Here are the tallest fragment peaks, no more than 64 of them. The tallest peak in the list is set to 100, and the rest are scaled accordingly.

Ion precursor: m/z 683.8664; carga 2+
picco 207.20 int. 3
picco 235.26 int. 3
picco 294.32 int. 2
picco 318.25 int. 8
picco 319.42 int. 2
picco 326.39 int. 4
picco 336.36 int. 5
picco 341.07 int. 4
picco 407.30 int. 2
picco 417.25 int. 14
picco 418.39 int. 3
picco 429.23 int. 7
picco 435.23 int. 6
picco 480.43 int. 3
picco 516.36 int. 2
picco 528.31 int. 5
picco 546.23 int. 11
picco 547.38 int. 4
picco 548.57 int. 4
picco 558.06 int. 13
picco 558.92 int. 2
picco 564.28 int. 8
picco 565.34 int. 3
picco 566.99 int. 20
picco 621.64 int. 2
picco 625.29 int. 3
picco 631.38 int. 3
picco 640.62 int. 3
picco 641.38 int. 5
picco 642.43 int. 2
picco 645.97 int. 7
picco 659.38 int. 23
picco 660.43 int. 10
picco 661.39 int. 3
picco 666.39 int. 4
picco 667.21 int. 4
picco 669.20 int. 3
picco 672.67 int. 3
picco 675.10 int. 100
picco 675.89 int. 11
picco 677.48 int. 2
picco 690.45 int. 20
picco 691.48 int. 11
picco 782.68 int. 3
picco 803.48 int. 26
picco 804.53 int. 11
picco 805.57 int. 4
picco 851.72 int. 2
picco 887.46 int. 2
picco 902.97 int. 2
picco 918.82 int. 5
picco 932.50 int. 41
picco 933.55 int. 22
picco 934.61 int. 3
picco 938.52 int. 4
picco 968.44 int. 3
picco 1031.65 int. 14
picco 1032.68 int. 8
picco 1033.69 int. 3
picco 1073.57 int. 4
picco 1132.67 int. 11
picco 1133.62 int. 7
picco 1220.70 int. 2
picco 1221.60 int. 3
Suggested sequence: SFTVELPIDAFK (confidence 0.99)
PTMs: none
Formula: C65H99N13O19
Calculated monoisotopic mass: 1365.7180 Da
Error: +0.2 ppm
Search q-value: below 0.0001
Measured neutral mass: 1365.718 Da
Marked peaks: 207.20 a2; 235.26 b2; 294.32 y2; 318.25 b3-H2O; 407.30 a4; 417.25 b4-H2O; 418.39 b4-H2O 13C; 435.23 b4; 516.36 y9++; 546.23 b5-H2O; 547.38 b5-H2O 13C; 558.06 y10-H2O++; 564.28 b5; 565.34 b5 13C; 566.99 y10++; 659.38 b6-H2O; 660.43 b6-H2O 13C; 675.10 precursor-H2O++; 677.48 b6; 690.45 y6; 691.48 y6 13C; 803.48 y7; 804.53 y7 13C; 887.46 b8; 932.50 y8; 933.55 y8 13C; 1031.65 y9; 1032.68 y9 13C; 1073.57 b10; 1132.67 y10; 1133.62 y10 13C; 1220.70 b11

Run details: Species in the dataset: Bathymodiolus thermophilus and Bathymodiolus azoricus. Cleaved with trypsin. Fragment m/z values are accurate only to about 0.5.